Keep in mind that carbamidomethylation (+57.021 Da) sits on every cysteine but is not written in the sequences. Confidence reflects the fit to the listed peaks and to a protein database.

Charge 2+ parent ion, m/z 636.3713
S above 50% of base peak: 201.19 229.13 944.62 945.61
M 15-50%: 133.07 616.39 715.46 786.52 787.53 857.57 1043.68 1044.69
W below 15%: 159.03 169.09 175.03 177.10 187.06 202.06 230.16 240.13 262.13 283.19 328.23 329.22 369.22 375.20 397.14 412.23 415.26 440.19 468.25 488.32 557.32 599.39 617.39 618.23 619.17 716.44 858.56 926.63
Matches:
1. DIVSAAVQLLSR (high, 99%)
Mods: none | Formula: C55H98N16O18 | Calculated mass: 1270.7245 Da | Error: +2.8 ppm | Explained intensity: 86% | Bonds covered: 10 of 11 | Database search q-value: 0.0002 | Protein match: Flavin-containing monooxygenase (Tb05.30H13.700, Q57VB0) | Protein positions: 248-259 | Species: Trypanosoma brucei | Residues whose order the peaks leave open: D1-I2
Fragment assignments: 175.03 -> y1; 201.19 -> a2; 229.13 -> b2; 262.13 -> y2; 328.23 -> b3; 375.20 -> y3; 397.14 -> b4-H2O; 415.26 -> b4; 468.25 -> b5-H2O; 488.32 -> y4; 557.32 -> b6; 599.39 -> y5-NH3; 616.39 -> y5; 617.39 -> y5 13C; 715.46 -> y6; 716.44 -> y6 13C; 786.52 -> y7; 787.53 -> y7 13C; 857.57 -> y8; 858.56 -> y8 13C; 926.63 -> y9-H2O; 944.62 -> y9; 945.61 -> y9 13C; 1043.68 -> y10; 1044.69 -> y10 13C

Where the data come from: Sample origin: Trypanosoma brucei. Sample conditions: strain: procyclic form 29-13; material: mitochondrial extract; extract: streptavidin pulldown of biotinylated proteins; genotype: RESC6-TurboID, RESC14 RNAi. Cleavage enzyme: trypsin. Acquisition details: instrument Orbitrap Fusion Lumos, fragmentation HCD. Expect fragment mass errors of up to 0.5 m/z.